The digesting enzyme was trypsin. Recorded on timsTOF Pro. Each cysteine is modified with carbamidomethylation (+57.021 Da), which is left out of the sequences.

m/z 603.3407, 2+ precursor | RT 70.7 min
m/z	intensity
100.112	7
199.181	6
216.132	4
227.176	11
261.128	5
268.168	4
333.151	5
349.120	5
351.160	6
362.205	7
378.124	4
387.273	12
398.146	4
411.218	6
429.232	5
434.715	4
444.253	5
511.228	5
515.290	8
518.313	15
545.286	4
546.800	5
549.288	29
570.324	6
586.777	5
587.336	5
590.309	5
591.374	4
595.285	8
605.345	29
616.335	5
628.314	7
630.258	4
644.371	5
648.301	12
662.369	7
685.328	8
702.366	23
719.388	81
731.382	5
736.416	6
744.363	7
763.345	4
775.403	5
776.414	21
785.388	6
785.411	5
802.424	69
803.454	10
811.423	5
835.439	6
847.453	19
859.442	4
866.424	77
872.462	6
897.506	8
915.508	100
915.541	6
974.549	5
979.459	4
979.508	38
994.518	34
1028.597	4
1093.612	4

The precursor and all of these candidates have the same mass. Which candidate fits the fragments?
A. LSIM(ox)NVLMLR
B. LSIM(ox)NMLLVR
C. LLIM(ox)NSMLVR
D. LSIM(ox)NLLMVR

C, sequence LLIM(ox)NSMLVR. The b and y ion matches total 1 for A, 2 for B, 8 for C and 2 for D.

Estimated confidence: almost certain, 99%
Explained peaks: 199.181 is a2; 227.176 is b2; 349.120 is int(M(ox)NS); 387.273 is y3; 518.313 is y4; 546.800 is y9 2+; 587.336 is y5-H2O; 605.345 is y5; 702.366 is y6-NH3; 719.388 is y6; 802.424 is y7-CH4SO; 866.424 is y7; 915.508 is y8-CH4SO; 979.508 is y8; 1028.597 is y9-CH4SO